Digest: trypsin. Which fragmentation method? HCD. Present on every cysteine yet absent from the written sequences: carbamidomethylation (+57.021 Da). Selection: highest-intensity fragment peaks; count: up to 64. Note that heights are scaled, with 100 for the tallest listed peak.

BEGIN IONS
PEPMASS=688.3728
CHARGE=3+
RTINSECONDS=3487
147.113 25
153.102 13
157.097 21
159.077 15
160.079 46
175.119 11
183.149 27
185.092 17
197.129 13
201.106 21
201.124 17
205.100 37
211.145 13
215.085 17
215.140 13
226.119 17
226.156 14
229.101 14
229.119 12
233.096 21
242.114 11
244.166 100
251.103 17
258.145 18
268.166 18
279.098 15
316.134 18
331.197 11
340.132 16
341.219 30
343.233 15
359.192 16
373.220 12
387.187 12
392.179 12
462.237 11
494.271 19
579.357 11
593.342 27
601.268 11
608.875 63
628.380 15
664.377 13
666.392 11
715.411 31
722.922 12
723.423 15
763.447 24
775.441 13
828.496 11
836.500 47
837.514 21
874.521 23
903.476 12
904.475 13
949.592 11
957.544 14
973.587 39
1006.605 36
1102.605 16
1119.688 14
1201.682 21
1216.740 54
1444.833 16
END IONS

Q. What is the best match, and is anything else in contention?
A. MTTGVEPMPLGIGLSHVVPK 99%

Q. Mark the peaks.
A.
y1: 147.113
int GV: 157.097
int TG: 159.077
int PL-CO: 183.149
int VP: 197.129
int PM-CO: 201.106
int LS: 201.124
a2: 205.100
int PL: 211.145
b2-H2O: 215.085
y2-H2O: 226.156
int PM: 229.101
int VE: 229.119
b2: 233.096
y2: 244.166
int TGV: 258.145
int PLG: 268.166
b3-H2O: 316.134
int LGIG: 341.219
y3: 343.233
int TTGV: 359.192
int TGVE: 387.187
y5: 579.357
b6-H2O: 601.268
y12^2: 608.875
y6: 666.392
y14^2: 722.922
y14^2 iso1: 723.423
y8: 836.500
y9: 949.592
y10: 1006.605
y11: 1119.688
y12: 1216.740
y14: 1444.833